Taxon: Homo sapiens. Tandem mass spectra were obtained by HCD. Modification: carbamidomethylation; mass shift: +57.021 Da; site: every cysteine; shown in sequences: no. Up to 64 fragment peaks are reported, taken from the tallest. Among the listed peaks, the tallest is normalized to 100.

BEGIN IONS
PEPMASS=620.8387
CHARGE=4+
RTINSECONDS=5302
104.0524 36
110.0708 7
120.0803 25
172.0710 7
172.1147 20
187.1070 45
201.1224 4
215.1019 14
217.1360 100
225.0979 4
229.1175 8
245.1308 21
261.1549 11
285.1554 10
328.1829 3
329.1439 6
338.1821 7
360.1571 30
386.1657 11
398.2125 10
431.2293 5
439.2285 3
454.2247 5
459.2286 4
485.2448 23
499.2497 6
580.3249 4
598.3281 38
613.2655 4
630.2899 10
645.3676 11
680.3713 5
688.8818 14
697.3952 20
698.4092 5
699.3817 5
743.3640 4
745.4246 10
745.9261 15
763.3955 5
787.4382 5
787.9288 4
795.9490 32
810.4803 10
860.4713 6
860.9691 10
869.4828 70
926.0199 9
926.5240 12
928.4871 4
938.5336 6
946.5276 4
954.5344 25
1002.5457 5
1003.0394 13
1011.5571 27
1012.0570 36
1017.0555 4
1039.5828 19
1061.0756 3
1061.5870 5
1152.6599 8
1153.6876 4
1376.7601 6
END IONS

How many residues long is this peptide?
22 residues in total.

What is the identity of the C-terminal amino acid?
Lysine (K)

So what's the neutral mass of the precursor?
The value is 2479.326 Da, the product of (m/z − 1.00728) and 4.

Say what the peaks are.
104.0524 (immonium M), 110.0708 (immonium H), 120.0803 (immonium F), 172.0710 (int. NG), 187.1070 (int. DV-CO), 201.1224 (int. LS), 215.1019 (int. DV), 217.1360 (a2), 225.0979 (int. SH), 229.1175 (int. LD), 245.1308 (b2), 261.1549 (y2), 285.1554 (int. NGL), 328.1829 (int. LDV), 329.1439 (int. DVN), 338.1821 (int. LSH), 360.1571 (b3), 386.1657 (int. DVNG), 398.2125 (y3), 431.2293 (a4), 439.2285 (int. TLSH), 459.2286 (b4), 485.2448 (y4), 598.3281 (y5), 613.2655 (b6-NH3), 630.2899 (b6), 645.3676 (y11²⁺), 680.3713 (y6-NH3), 688.8818 (y12²⁺), 697.3952 (y6), 745.4246 (y13²⁺), 745.9261 (y13²⁺ iso1), 787.4382 (y14-NH3²⁺), 795.9490 (y14²⁺), 810.4803 (y7), 860.4713 (y15-H2O²⁺), 860.9691 (y15-NH3²⁺), 869.4828 (y15²⁺), 926.0199 (y16²⁺), 926.5240 (y16²⁺ iso1), 938.5336 (y8), 954.5344 (y17²⁺), 1002.5457 (y18-H2O²⁺), 1003.0394 (y18-NH3²⁺), 1011.5571 (y18²⁺), 1012.0570 (y18²⁺ iso1), 1039.5828 (y9), 1152.6599 (y10), 1376.7601 (y12)

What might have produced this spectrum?
MLDVNGLFTLSHITQLVLSHNK (prob. 99%)